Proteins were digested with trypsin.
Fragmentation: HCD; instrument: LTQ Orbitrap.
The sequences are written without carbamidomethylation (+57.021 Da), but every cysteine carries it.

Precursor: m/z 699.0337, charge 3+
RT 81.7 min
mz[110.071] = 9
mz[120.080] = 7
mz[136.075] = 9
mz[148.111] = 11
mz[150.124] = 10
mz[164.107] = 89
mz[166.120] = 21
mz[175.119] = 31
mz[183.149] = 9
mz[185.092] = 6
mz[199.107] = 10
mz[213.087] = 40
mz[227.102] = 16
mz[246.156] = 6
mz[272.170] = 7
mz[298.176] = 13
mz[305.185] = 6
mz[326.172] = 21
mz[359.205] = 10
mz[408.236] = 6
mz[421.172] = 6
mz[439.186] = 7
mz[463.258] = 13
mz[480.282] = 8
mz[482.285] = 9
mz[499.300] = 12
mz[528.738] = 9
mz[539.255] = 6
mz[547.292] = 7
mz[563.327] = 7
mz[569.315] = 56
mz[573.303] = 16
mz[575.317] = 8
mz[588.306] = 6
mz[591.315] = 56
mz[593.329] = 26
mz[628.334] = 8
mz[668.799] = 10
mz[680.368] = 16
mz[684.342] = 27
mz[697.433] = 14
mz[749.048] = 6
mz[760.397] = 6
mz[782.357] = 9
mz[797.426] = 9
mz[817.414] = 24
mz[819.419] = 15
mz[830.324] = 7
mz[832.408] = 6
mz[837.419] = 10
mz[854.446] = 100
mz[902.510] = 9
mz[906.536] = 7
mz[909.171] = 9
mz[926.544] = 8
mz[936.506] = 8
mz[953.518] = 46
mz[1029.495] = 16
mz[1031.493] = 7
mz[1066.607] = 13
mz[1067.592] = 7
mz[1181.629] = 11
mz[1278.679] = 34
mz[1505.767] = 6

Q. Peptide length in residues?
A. Its length is 19 residues.

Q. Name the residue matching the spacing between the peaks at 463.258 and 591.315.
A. Peak-to-peak difference 128.057; matches glutamine (Q), residue mass 128.059.

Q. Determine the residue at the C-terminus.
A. That is arginine (R).

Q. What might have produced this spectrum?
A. (me2)-YLGTQPEPDIVGLDSGHIR
Probability correct: 0.90
Also possible: none in contention

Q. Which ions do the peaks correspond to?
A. {"y1+": 175.119, "y4+": 482.285, "y5+": 569.315, "y6+": 684.342, "y7+": 797.426, "y8+": 854.446, "y9+": 953.518, "y10+": 1066.607, "y11+": 1181.629, "y12+": 1278.679, "b2+": 305.185, "b4+": 463.258, "b5+": 591.315, "b7+": 817.414, "b9+": 1029.495, "y3-NH3+": 408.236, "y8-NH3+": 837.419, "b5-H2O+": 573.303, "a1+": 164.107, "internal PD-CO": 185.092, "internal PE-CO": 199.107, "internal PD": 213.087, "internal PE": 227.102, "internal PDI": 326.172, "internal PEPD": 439.186, "imm(H)": 110.071, "imm(Y)": 136.075}

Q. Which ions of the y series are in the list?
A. y1, y4, y5, y6, y7, y8, y9, y10, y11 and y12.

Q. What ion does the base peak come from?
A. The peak at m/z 854.446 comes from y8+, that is, the last 8 residues (GLDSGHIR), charge 1+.

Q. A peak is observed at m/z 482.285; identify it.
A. The peak at m/z 482.285 is the ion y4+, which here means the last 4 residues (GHIR), charge 1+.

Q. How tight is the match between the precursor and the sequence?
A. m/z calculated: 699.0321. Resulting error: +2.2 ppm.